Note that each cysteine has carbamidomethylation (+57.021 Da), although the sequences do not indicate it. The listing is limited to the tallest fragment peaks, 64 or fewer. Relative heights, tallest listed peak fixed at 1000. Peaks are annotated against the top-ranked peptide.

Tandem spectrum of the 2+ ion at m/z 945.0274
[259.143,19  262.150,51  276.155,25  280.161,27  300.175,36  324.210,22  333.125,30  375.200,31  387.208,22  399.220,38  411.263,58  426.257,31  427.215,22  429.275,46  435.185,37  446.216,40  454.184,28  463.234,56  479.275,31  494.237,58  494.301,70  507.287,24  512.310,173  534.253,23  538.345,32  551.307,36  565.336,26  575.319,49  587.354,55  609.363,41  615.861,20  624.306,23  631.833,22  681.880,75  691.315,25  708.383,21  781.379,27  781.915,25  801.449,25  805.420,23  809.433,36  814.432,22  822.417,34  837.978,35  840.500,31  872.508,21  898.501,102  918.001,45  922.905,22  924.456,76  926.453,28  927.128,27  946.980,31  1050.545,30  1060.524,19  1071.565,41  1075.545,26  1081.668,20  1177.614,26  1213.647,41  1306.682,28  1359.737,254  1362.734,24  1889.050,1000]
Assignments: 276.155 y2 +EK, 575.319 y4 +LW, 809.433 y6 +FS, 924.456 y7 +D, 631.833 y10^2+ +PLK, 1359.737 y11 +P, 429.275 b4, 411.263 b4-H2O, 512.310 b5-H2O, 609.363 b6-H2O, 1889.050 parent, 387.208 int SLW
Peptide: TIITTPPLKDFSLWEK
Probability: 90%
PTMs: none
Formula: C90H141N19O25
Monoisotopic mass: 1888.0346 Da
Error: +3.0 ppm
Intensity explained: 51%
Termini: one end was not made by the enzyme
Stretches of unproven order: T1-T4, P7-K9, F11-S12, L13-W14, E15-K16

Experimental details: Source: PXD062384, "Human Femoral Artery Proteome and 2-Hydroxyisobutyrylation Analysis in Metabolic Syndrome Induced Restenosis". The sample analysed here came from Homo sapiens. The peptides result from digestion with trypsin. Acquired on timsTOF Pro. Peaks come from MaxQuant's processed lists, in which most multiply charged fragments are given as 1+.